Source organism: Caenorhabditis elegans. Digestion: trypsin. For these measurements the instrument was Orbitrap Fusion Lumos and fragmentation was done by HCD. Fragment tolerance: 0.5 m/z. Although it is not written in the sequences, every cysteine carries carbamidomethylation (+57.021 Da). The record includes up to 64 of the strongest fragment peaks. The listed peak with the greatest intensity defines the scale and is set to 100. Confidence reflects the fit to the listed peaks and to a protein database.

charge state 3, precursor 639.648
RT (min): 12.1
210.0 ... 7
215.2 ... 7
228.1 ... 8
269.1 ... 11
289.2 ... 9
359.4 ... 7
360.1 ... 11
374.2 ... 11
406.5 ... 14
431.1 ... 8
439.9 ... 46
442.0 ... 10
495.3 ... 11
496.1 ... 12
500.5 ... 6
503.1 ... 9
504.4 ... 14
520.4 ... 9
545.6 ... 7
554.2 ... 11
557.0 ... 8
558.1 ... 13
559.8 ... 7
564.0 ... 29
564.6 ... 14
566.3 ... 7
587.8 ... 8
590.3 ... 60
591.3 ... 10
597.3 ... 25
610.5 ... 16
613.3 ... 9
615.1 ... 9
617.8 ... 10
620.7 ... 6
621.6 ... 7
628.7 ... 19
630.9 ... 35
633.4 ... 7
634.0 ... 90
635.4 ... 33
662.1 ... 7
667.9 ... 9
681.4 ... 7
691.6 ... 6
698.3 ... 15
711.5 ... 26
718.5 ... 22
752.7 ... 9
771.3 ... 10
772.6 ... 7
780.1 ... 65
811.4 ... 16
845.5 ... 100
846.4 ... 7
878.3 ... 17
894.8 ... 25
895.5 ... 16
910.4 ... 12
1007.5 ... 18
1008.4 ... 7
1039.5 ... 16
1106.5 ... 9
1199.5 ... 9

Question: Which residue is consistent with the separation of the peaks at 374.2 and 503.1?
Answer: The spacing of 128.9 matches glutamate (E), whose residue mass is 129.0.

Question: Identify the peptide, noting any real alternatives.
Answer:
* KVMHSDIVECKSEAQR [0.99]

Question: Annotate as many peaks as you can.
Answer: b2-H2O 210.0 | b2 228.1 | b3 359.4 | y3 374.2 | b7^2+ 406.5 | y7^2+ 439.9 | y8-H2O^2+ 495.3 | b4 496.1 | y4 503.1 | y8^2+ 504.4 | b9^2+ or y13^3+ 520.4 | y9^2+ 554.2 | b5-NH3 566.3 | y5 590.3 | y5 isotope 591.3 | y15^3+ 597.3 | y10^2+ 610.5 | parent-H2O^3+ 634.0 | y11^2+ 667.9 | b6-NH3 681.4 | b6 698.3 | y12^2+ 711.5 | y6 718.5 | b13^2+ 772.6 | y13^2+ 780.1 | b7 811.4 | y14^2+ 845.5 | y7 878.3 | y15^2+ 894.8 | b8 910.4 | y8 1007.5 | y8 isotope 1008.4 | b9 1039.5 | y9 1106.5 | b10 1199.5

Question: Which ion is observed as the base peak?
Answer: Peak m/z 845.5 -> y14^2+: the last 14 residues (MHSDIVECKSEAQR), charge 2+.

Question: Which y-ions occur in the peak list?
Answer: y3, y4, y5, y6, y7, y8, y9, y10, y11, y12, y13, y14 and y15.

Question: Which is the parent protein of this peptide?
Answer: Nematode cuticle collagen N-terminal domain-containing protein (col-124, Q9NAR3), residues 44 to 59.